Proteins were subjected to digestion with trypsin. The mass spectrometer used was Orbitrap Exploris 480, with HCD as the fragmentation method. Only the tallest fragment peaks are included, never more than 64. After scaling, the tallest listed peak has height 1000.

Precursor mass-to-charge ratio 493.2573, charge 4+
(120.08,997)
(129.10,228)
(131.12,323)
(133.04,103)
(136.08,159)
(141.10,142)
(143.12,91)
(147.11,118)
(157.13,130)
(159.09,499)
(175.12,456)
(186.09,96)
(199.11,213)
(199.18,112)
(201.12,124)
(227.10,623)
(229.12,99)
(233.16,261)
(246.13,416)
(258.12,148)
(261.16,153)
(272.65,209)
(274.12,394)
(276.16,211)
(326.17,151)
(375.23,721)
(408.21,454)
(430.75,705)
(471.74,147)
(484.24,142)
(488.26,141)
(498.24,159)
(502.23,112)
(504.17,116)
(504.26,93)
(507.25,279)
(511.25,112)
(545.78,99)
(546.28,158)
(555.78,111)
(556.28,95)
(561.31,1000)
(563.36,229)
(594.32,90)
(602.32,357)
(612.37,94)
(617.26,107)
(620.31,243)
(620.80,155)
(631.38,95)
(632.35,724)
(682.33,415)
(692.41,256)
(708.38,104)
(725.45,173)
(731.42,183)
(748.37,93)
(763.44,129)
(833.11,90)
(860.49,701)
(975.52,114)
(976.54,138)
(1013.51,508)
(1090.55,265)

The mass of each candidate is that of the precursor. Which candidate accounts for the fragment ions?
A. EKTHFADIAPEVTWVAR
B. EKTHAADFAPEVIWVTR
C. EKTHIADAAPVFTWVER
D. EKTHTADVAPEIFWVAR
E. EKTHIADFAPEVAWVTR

E (EKTHIADFAPEVAWVTR).

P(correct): 99%
Matched peaks:
| m/z | ion |
|---|---|
| 120.08 | imm. F |
| 159.09 | imm. W |
| 175.12 | y1 |
| 272.65 | y4-NH3++ |
| 276.16 | y2 |
| 326.17 | int PEV |
| 375.23 | y3 |
| 471.74 | b8++ |
| 498.24 | b9-H2O++ |
| 507.25 | b9++ |
| 555.78 | b10++ |
| 561.31 | y4 |
| 620.31 | b11++ |
| 632.35 | y5 |
| 731.42 | y6 |
| 1013.51 | b9 |